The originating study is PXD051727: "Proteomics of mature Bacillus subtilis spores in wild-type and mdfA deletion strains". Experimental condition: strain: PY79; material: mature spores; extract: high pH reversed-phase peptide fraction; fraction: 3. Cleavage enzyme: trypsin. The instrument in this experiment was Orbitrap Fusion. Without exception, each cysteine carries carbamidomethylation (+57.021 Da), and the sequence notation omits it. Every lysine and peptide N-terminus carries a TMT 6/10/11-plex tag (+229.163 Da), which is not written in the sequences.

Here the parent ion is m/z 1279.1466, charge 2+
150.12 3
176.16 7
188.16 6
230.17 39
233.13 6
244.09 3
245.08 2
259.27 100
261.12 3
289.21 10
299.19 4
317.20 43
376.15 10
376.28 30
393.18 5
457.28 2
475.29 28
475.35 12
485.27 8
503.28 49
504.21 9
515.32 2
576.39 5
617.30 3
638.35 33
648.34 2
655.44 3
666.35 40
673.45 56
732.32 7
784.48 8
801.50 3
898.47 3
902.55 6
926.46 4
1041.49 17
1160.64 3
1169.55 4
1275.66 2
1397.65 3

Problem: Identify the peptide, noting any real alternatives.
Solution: {"SWYPYDQLDEETQPTVK": "confident, 99%"}

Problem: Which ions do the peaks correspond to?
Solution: intact tag at 230.17, int YP-CO at 233.13, int DQ at 244.09, int DE at 245.08, int YP at 261.12, a1 at 289.21, b1 at 317.20, int PYD at 376.15, y1 at 376.28, a2 at 475.29, y2 at 475.35, b2-H2O at 485.27, b2 at 503.28, int PYDQ at 504.21, y3 at 576.39, int PYDQL at 617.30, a3 at 638.35, b3-H2O at 648.34, y4-H2O at 655.44, b3 at 666.35, y4 at 673.45, int PYDQLD at 732.32, y5-NH3 at 784.48, y5 at 801.50, a5 at 898.47, y6 at 902.55, b5 at 926.46, b6 at 1041.49, y8 at 1160.64, b7 at 1169.55, y9 at 1275.66, b9 at 1397.65

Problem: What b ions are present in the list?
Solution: b1, b2, b3, b5, b6, b7 and b9.

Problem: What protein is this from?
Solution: DNA-directed RNA polymerase subunit delta (rpoE, P12464), residues 80 to 96.